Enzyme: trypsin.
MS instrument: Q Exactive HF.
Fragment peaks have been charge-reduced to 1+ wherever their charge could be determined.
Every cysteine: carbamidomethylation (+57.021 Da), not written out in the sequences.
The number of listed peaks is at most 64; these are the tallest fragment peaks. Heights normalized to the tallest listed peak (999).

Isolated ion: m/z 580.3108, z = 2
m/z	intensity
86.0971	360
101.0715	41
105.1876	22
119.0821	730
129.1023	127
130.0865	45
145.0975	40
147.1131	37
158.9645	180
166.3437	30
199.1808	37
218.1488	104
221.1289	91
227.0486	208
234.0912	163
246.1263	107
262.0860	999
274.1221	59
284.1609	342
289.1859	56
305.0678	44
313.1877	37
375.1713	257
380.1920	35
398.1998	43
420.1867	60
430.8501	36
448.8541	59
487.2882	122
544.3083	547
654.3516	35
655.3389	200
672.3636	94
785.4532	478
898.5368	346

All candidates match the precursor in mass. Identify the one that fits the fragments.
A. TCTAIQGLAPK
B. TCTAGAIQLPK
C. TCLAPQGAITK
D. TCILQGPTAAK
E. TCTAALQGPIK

D fits best. Per candidate, the matched b and y ions number 3 for A, 3 for B, 5 for C, 10 for D and 3 for E.

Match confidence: confident, 99%
Peak annotations:
86.10  immonium L/I
101.07  immonium Q
129.10  y1-H2O
130.09  y1-NH3
147.11  y1
218.15  y2
234.09  a2
246.13  int CI-CO
262.09  b2
274.12  int CI
289.19  y3
375.17  b3
487.29  y5
544.31  y6
654.35  y7-H2O
655.34  y7-NH3
672.36  y7
785.45  y8
898.54  y9